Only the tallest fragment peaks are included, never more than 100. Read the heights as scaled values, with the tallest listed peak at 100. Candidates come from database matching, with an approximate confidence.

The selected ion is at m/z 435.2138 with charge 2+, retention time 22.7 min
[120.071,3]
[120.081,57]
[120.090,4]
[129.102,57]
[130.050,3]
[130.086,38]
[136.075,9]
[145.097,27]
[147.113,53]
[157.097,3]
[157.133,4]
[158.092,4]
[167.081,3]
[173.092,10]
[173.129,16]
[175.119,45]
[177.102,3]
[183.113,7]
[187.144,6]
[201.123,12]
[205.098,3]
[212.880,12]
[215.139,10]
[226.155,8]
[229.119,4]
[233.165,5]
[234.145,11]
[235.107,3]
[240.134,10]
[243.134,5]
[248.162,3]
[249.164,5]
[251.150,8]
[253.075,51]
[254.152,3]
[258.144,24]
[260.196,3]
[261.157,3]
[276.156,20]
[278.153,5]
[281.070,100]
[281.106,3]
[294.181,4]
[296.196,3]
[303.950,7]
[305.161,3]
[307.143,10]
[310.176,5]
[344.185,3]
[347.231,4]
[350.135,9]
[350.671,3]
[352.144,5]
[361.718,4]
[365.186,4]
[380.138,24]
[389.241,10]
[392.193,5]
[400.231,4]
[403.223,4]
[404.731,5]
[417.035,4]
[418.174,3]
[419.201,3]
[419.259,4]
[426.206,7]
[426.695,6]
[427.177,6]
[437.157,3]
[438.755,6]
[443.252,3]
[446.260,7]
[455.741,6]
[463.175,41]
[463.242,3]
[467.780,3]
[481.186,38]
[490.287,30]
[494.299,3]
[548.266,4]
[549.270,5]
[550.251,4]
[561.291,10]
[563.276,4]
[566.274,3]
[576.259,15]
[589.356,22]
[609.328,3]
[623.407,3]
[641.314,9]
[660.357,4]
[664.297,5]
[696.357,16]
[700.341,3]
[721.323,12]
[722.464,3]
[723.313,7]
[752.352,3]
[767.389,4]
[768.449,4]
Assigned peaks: 147.11 y1 | 276.16 y2 | 389.24 y3 | 490.29 y4 | 589.36 y5 | 281.07 b2 | 380.14 b3 | 481.19 b4 | 723.31 b6 | 129.10 y1-H2O | 130.09 y1-NH3 | 258.14 y2-H2O | 463.18 b4-H2O | 576.26 b5-H2O | 253.08 a2 | 352.14 a3 | 426.21 precursor-H2O²⁺ | 173.13 int(VT-CO) | 183.11 int(VT-H2O) | 187.14 int(TI-CO) | 201.12 int(VT) | 215.14 int(TI) | 243.13 int(IE) | 443.25 int(VTIE)
Call: C[+39.9949]HVTIEK
Confidence: likely, 70%
Could also be: something unlisted [long shot, 30%]

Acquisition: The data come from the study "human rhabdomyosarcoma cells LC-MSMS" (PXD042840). Sample organism: Homo sapiens. Conditions of this sample: run type: blank. Cleavage enzyme: trypsin. The instrument in this experiment was Q Exactive HF; ions were fragmented by HCD.